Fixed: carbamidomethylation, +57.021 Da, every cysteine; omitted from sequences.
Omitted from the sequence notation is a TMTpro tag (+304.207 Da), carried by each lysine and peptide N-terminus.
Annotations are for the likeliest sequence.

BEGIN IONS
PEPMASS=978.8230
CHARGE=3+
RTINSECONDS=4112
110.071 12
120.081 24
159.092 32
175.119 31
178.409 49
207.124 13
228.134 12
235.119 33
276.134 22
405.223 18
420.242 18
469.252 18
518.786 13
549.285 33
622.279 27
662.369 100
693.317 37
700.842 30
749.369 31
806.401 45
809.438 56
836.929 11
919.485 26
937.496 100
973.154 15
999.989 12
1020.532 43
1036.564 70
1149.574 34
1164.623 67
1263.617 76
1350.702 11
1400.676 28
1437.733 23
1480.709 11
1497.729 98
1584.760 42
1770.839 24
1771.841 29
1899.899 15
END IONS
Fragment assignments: 175.119 [y1]; 622.279 [y6]; 693.317 [y7]; 806.401 [y8]; 919.485 [y9]; 1020.532 [y10]; 1149.574 [y11]; 1263.617 [y12]; 1400.676 [y13]; 700.842 [y13 2+]; 1497.729 [y14]; 749.369 [y14 2+]; 1584.760 [y15]; 1770.839 [y16]; 420.242 [b1]; 549.285 [b2]; 662.369 [b3]; 809.438 [b4]; 937.496 [b5]; 1036.564 [b6]; 1164.623 [b7]; 1350.702 [b8]; 1437.733 [b9]; 1480.709 [y14-NH3]; 999.989 [b14-NH3 2+]; 973.154 [precursor-NH3 3+]; 207.124 [PH-CO internal]; 228.134 [QV internal]; 235.119 [PH internal]; 276.134 [FQ internal]; 110.071 [H immonium]; 120.081 [F immonium]; 159.092 [W immonium]; 1771.841 [y16 isotope]
Possible identities:
1) DEIFQVQWSPHNETILASSGTDR - 99%
Mods: only the fixed ones; Chemical formula: C122[13C]7H197N33[15N]2O43; Calculated monoisotopic mass: 2933.4480 Da; Mass error: -0.3 ppm; Bond coverage: 18 of 22; Protein's organism: Homo sapiens; Measured neutral mass: 2933.447 Da; Stretches of unproven order: S18-D22

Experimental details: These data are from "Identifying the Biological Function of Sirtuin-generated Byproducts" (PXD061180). Source organism: Homo sapiens. The sample: strain: HCT116; material: cell lysate; extract: soluble fraction after 48-58 °C heat gradient; multiplexed treatments: water control, O-acetyl-ADP-ribose, ADP-ribose, nicotinamide, NAD, AMP (1 mM each). The digest was prepared with trypsin. These are HCD spectra acquired on Orbitrap Fusion Lumos.